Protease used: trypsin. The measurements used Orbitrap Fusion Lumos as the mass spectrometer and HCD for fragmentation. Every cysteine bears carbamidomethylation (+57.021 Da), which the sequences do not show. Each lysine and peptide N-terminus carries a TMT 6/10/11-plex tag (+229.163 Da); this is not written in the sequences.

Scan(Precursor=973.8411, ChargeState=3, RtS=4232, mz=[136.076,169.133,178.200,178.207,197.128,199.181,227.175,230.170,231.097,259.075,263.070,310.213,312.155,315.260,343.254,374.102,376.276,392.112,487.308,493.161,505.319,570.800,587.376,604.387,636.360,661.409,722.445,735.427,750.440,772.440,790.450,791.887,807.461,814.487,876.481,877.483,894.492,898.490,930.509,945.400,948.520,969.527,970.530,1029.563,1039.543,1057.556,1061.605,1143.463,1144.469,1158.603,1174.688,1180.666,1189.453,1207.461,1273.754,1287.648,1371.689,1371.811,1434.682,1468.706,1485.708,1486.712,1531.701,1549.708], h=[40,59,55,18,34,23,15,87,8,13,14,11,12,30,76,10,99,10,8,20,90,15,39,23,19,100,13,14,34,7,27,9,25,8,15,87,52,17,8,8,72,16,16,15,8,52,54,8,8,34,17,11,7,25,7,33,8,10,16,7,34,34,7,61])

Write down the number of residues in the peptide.
22 residues in total.

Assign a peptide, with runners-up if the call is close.
IPFYGSYTEM(+15.99)DPVIIASEGVEK, 0.99

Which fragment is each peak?
immonium Y (136.076), internal-PV-CO (169.133), internal-PV (197.128), internal-II-CO (199.181), internal-II (227.175), whole tag (230.170), internal-TE (231.097), internal-M(+15.99)D (263.070), internal-PVI (310.213), internal-DPV (312.155), a1 (315.260), b1 (343.254), internal-EM(+15.99)D-H2O (374.102), y1 (376.276), internal-EM(+15.99)D (392.112), y2-H2O (487.308), internal-TEM(+15.99)D (493.161), y2 (505.319), b3 (587.376), y3 (604.387), y4 (661.409), a4 (722.445), b4 (750.440), y5-H2O (772.440), y5 (790.450), b5 (807.461), b6-H2O (876.481), y6 (877.483), b6 (894.492), y7-H2O (930.509), y7 (948.520), a7 (1029.563), b7-H2O (1039.543), b7 (1057.556), y8 (1061.605), b8 (1158.603), y9 (1174.688), y10 (1273.754), b9 (1287.648), b10 (1434.682), b11-CH4SO (1485.708), b11-CH4SO isotope (1486.712), b11-H2O (1531.701), b11 (1549.708)

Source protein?
Signal recognition particle subunit SRP54 (Srp54, P14576), residues 157 to 178 (shared; other genes: 1).

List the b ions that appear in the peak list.
b1, b3, b4, b5, b6, b7, b8, b9, b10 and b11.

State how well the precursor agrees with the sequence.
m/z (calc) = 973.8416; error = -0.5 ppm.

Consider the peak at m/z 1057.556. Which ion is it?
m/z 1057.556 is b7: the first 7 residues (IPFYGSY), charge 1+.